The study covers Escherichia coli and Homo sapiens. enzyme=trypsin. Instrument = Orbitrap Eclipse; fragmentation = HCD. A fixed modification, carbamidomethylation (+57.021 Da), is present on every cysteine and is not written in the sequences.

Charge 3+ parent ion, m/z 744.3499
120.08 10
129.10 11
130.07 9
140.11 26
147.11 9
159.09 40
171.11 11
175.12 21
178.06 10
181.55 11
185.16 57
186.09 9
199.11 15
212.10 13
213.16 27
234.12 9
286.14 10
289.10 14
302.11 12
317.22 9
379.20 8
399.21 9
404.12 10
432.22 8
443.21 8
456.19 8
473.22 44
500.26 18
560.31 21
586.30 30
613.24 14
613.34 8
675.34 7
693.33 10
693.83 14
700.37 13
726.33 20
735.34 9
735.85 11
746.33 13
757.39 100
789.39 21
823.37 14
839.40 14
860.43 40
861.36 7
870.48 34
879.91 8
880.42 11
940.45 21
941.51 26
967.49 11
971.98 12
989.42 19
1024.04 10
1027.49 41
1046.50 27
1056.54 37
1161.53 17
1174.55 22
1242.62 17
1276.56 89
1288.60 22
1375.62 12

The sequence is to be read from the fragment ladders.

Precursor m/z = 744.3499, charge = 3+, neutral mass = 2230.028 Da.

Here is the y series, read from the C-terminus and starting from water plus a proton (19.018):
y1 175.12: +156.10 = R
y3 399.21: +224.09 = a gap consistent with H + S
y4 500.26: +101.05 = T
y5 613.34: +113.08 = L/I
y6 700.37: +87.03 = S
y7 757.39: +57.02 = G
y8 870.48: +113.09 = L/I
y9 941.51: +71.03 = A
y10 1056.54: +115.03 = D
y11 1242.62: +186.08 = W
Gap from the last y ion to MH+: 988.42 = unidentified residues

Beginning at a proton (1.007), read the b ions from the N-terminus:
b2 289.10: +288.09 = a gap consistent with C(+57.02) + Q
b(n) 473.22: +184.12 = a gap consistent with A + L/I
b(n) 586.30: +113.08 = L/I
b(n) 746.33: +160.03 = C(+57.02)
b(n) 861.36: +115.03 = D
b(n) 989.42: +128.06 = Q

That gives <288.09><184.12>LCDQWDALGSLT<224.09>R; these steps do not settle the rest. L stands for leucine or isoleucine, which have the same mass.

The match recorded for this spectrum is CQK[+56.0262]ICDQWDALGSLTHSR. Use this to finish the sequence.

288.09 = C[+57.0215]Q (calculated 288.089)
184.12 = K[+56.0262] (calculated 184.121)
224.09 = HS (calculated 224.091)
The whole peptide comes to 2230.026 Da, against 2230.028 measured.

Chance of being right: 90%
Identified fragments: W immonium (159.09), LG internal (171.11), y1 (175.12), b2 (289.10), WD internal (302.11), y7^2 (379.20), y3 (399.21), CDQ internal (404.12), b3-NH3 (456.19), b3 (473.22), y4 (500.26), b4 (586.30), y5 (613.34), y6 (700.37), b5 (746.33), y7 (757.39), y14^2 (823.37), b6 (861.36), y8 (870.48), y15^2 (879.91), y15^2 13C (880.42), y9 (941.51), y16^2 (971.98), b7 (989.42), y17-NH3^2 (1027.49), y10 (1056.54), y11 (1242.62)